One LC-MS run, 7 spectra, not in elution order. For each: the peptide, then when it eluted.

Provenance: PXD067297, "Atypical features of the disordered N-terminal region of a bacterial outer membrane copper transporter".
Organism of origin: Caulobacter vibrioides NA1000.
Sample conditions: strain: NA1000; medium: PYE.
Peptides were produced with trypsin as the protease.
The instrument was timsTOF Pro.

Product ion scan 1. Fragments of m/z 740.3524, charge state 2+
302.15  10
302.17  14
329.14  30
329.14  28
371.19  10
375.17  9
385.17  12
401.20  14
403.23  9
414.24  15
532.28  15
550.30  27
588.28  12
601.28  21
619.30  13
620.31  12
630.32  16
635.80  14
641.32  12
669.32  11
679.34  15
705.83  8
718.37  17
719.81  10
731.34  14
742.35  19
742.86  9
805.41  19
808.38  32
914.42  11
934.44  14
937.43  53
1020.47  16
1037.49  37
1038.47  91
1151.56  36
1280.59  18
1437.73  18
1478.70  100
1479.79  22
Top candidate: AAGEITEEEFIDR (prob. 0.99)
Identified fragments: 329.14 = b4, 371.19 = internal-AGEI, 401.20 = internal-GEIT, 403.23 = y3, 532.28 = y4-H2O, 550.30 = y4, 669.32 = y11++, 679.34 = y5, 731.34 = precursor-H2O++, 808.38 = y6, 937.43 = y7, 1020.47 = y8-H2O, 1038.47 = y8, 1151.56 = y9, 1280.59 = y10
Eluted at 32.4 min

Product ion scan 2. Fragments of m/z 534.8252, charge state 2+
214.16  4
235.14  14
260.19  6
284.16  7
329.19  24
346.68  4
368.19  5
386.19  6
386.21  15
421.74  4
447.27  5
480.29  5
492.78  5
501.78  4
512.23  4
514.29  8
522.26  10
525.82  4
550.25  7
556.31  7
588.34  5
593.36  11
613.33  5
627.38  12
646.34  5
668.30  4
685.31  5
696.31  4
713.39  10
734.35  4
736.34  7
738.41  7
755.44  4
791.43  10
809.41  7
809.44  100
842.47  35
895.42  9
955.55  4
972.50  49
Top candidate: LLSQLKPNGV (prob. 0.99)
Identified fragments: 368.19 = y4-H2O, 386.21 = y4, 421.74 = y8++, 514.29 = y5, 525.82 = precursor-H2O++, 627.38 = y6, 738.41 = y7-NH3, 755.44 = y7, 842.47 = y8, 955.55 = y9
Eluted at 30.5 min

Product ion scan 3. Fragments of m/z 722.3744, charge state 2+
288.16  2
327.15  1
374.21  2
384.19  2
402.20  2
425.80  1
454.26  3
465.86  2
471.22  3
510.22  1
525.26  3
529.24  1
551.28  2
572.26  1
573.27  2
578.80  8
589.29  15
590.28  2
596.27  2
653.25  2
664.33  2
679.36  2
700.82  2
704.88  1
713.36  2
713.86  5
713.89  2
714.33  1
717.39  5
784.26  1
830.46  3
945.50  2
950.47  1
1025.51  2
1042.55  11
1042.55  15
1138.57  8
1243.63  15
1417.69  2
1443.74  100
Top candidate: SISNPDLKPETSR (prob. 0.99)
Identified fragments: 288.16 = b3, 384.19 = b4-H2O, 402.20 = b4, 454.26 = internal-PDLK, 572.26 = y5-NH3, 578.80 = y10++, 589.29 = y5, 596.27 = b6-H2O, 713.36 = precursor-H2O++, 713.86 = precursor-NH3++, 717.39 = y6, 830.46 = y7, 945.50 = y8, 1025.51 = y9-NH3, 1042.55 = y9, 1138.57 = y10-H2O, 1243.63 = y11, 1443.74 = precursor
Eluted at 18.1 min

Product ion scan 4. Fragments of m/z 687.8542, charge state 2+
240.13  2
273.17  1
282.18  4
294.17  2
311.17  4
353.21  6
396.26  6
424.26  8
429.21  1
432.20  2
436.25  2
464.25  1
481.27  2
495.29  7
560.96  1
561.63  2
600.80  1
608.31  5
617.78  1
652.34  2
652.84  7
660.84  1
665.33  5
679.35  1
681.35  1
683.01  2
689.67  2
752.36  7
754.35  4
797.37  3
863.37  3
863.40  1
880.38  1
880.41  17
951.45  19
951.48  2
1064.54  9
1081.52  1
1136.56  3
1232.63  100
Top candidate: AAPALAQSNDAAFK (prob. 0.99)
Identified fragments: 282.18 = internal-PAL, 311.17 = b4, 396.26 = a5, 424.26 = b5, 432.20 = y8-NH3++, 436.25 = y4, 481.27 = internal-PALAQ, 495.29 = b6, 608.31 = y12-NH3++, 652.34 = y13++, 665.33 = y6, 679.35 = precursor-NH3++, 752.36 = y7, 863.40 = y8-NH3, 880.41 = y8, 951.45 = y9, 1064.54 = y10, 1081.52 = b12, 1232.63 = y12
Eluted at 25.3 min

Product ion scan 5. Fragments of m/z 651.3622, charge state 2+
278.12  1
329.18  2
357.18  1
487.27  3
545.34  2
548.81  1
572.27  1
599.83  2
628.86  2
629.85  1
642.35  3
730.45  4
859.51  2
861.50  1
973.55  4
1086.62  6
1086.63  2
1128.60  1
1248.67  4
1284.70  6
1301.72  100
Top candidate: SQLNEK[Carbamidomethyl]ELKR (prob. 0.85)
Identified fragments: 329.18 = b3, 487.27 = y7++, 545.34 = y4, 572.27 = b5, 642.35 = precursor-H2O++, 730.45 = y5, 859.51 = y6, 973.55 = y7, 1086.62 = y8, 1301.72 = precursor
Eluted at 11.0 min

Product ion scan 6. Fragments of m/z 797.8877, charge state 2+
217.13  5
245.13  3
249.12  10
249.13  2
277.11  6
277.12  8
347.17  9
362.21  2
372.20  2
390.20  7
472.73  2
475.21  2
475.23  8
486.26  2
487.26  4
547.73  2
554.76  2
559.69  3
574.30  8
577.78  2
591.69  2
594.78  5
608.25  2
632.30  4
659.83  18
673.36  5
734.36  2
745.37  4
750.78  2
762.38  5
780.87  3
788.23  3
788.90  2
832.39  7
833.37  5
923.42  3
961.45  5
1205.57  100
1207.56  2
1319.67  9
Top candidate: EFLPFQC[Carbamidomethyl]VVQN[Deamidated]GR (prob. 0.95)
Identified fragments: 217.13 = internal-PF-CO, 245.13 = internal-PF, 249.12 = a2, 277.12 = b2, 347.17 = y3, 362.21 = a3, 390.20 = b3, 475.23 = y4, 487.26 = b4, 554.76 = y9++, 574.30 = y5, 594.78 = y10-NH3++, 659.83 = y11++, 673.36 = y6, 762.38 = b6, 961.45 = y8, 1205.57 = y10
Eluted at 45.3 min

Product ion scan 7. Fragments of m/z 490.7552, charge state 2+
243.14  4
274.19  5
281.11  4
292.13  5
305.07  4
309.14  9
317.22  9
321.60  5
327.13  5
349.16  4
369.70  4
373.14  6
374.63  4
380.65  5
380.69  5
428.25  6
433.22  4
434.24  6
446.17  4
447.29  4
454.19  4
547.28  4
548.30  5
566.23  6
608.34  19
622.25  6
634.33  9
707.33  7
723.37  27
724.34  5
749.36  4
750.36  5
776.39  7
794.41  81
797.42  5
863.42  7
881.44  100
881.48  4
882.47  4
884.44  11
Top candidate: VSADYQGLK (prob. 0.99)
Identified fragments: 292.13 = internal-YQ, 317.22 = y3, 428.25 = y4-NH3, 608.34 = y5, 723.37 = y6, 776.39 = y7-H2O, 794.41 = y7, 881.44 = y8
Eluted at 18.8 min